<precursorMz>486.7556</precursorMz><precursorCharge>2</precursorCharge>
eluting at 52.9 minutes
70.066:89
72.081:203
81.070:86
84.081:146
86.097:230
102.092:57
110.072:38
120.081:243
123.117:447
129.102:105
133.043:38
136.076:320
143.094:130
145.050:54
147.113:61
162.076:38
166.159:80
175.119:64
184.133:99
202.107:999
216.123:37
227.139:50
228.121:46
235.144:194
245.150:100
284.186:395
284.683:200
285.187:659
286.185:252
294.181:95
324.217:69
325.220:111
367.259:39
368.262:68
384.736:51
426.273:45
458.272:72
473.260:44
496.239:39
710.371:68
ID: VYTLSDFK, probability 0.99
Modified residues: none | Precursor error: +0.3 ppm | Matched intensity: 28% | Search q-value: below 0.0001 | From protein: Uncharacterized protein (Esi_0024_0031, D8LJ34) | Protein positions: 879-886
Assignments:
147.113	y1+
294.181	y2+
496.239	y4+
710.371	y6+
129.102	y1-H2O+
235.144	a2+
72.081	imm V
84.081	imm K-NH3
86.097	imm L/I
120.081	imm F
136.076	imm Y

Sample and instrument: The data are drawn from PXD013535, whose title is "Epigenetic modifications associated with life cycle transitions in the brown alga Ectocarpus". The biological source of the sample is Ectocarpus siliculosus. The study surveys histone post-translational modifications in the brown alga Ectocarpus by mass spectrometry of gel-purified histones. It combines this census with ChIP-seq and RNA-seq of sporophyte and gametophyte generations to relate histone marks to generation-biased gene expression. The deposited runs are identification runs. Recorded for this sample: strain: Ec32; material: histones from isolated nuclei; extract: acid-extracted histones, SDS-PAGE gel band, protease digest. Digestion protease: trypsin. Instrument: Q Exactive HF-X, HCD.